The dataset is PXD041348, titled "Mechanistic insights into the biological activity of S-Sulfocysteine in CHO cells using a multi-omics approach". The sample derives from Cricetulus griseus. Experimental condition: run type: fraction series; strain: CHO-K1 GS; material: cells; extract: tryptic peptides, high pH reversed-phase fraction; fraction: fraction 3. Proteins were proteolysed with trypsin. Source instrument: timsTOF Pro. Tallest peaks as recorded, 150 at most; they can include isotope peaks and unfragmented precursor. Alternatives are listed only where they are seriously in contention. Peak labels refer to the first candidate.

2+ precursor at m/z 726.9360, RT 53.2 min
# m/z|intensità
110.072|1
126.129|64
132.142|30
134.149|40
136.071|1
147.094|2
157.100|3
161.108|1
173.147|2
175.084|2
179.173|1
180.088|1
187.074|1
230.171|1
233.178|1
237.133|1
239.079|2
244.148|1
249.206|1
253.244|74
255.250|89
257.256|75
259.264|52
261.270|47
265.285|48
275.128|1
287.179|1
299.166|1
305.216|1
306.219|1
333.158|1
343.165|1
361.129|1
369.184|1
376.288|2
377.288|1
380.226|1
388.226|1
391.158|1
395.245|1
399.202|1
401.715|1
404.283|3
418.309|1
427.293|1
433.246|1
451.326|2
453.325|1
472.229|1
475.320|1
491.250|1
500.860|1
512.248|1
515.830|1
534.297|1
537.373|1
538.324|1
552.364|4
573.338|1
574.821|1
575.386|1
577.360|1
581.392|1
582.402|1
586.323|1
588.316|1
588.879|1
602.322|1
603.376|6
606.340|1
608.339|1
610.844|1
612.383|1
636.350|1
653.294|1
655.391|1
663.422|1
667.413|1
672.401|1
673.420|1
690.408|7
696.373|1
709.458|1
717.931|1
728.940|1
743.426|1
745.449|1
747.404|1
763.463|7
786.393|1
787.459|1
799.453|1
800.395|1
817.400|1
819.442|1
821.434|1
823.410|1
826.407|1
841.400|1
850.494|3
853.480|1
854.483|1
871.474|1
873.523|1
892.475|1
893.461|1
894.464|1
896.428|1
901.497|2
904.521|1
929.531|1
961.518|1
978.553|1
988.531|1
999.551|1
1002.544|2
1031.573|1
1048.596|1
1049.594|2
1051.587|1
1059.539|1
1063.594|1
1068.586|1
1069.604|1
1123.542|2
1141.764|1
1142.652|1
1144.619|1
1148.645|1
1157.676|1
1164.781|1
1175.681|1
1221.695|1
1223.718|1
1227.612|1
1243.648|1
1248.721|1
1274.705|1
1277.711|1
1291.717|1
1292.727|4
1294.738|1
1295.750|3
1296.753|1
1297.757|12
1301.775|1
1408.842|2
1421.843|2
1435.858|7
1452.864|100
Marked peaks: y1 (451.326), y2 (552.364), y4 (763.463), y5 (850.494), y6 (978.553), y7 (1049.594), b1 (404.283), b2 (475.320), b3 (603.376), b4 (690.408), b5 (787.459), b6 (901.497), b7 (1002.544), y4-18 (745.449), y6-17 (961.518), y7-18 (1031.573), b4-18 (672.401), a1 (376.288), a3 (575.386), precursor-18(2+) (717.931), precursor (1452.864), tag ion (305.216), reporter (126.129), reporter (132.142), reporter (134.149), tag ion isotope (306.219), a1 isotope (377.288)
Sequence: [TMTpro]-VAQSPNTK[TMTpro], probability 0.90
Calculated monoisotopic mass: 1451.8593 Da
Mass error: -1.3 ppm
Cleavages seen: 7 of 7
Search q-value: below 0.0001
Protein: Rac GTPase-activating protein 1 (Racgap1, G3HX62)
Residues: 484-491
Species: Cricetulus griseus
Neutral mass: 1451.857 Da
Stretches of unproven order: none